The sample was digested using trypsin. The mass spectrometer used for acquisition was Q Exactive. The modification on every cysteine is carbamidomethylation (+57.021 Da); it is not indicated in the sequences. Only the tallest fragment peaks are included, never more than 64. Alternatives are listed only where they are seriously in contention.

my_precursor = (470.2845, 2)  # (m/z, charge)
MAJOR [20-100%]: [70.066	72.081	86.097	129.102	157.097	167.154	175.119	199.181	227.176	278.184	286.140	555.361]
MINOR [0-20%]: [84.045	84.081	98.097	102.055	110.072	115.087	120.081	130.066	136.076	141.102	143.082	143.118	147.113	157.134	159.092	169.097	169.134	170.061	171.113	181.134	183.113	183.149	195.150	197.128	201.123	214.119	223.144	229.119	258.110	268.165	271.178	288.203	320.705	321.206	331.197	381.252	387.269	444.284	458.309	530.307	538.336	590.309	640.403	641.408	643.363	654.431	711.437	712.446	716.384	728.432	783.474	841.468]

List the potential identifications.
GVEVPAVLR
Posterior probability: 99%
Alternative assignments: none

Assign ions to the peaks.
- y5+, 555.36
- a2+, 129.10
- b2+, 157.10
- imm. L/I, 86.10
- b3+, 286.14
- imm. P, 70.07
- y1+, 175.12
- y5++, 278.18
- imm. V, 72.08
- y7+, 783.47
- internal-VP, 197.13
- y6+, 654.43
- imm. E, 102.06
- internal-VP-CO, 169.13
- internal-VPA, 268.17
- internal-VE-CO, 201.12
- internal-PA, 169.10
- y2+, 288.20
- y5-NH3+, 538.34
- internal-PA-CO, 141.10
- y4+, 458.31
- internal-AV, 171.11
- internal-VE, 229.12
- y3+, 387.27
- internal-AV-CO, 143.12
- y2-NH3+, 271.18
- internal-PAVL, 381.25
- imm. E-H2O, 84.05
Further peaks fit a co-eluting peptide: LLAPVLPSK, charge 2, m/z 469.31; its peaks: y1+ 147.11, b2+ 227.18, y3+ 331.20, y4+ 444.28, y6+ 640.40, y7+ 711.44